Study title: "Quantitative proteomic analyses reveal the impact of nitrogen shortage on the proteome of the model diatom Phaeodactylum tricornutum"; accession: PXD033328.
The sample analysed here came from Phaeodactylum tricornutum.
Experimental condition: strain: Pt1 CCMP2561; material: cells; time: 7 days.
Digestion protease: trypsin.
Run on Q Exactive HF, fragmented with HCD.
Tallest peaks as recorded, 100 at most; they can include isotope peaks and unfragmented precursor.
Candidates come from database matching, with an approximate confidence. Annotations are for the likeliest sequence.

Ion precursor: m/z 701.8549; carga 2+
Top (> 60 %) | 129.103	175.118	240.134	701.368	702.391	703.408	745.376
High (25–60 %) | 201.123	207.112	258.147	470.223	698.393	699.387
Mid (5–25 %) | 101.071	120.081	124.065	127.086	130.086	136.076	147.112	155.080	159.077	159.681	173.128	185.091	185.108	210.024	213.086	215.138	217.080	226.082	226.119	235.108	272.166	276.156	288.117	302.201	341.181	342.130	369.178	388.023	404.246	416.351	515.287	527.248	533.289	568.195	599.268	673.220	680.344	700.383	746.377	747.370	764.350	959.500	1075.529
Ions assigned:
129.103: y1-H2O
130.086: y1-NH3
147.112: y1
240.134: b3-H2O
258.147: b3
276.156: y2
288.117: internal ADT
342.130: internal PDE
404.246: y3
470.223: internal PDEK
515.287: y4-H2O
527.248: b6-H2O
533.289: y4
599.268: internal PDEKE
745.376: y6
746.377: y6 isotope
959.500: y8
Candidate sequences:
  GSLADTIPDEKEK (99%)
Chemical formula: C59H99N15O24; Intensity explained: 37%; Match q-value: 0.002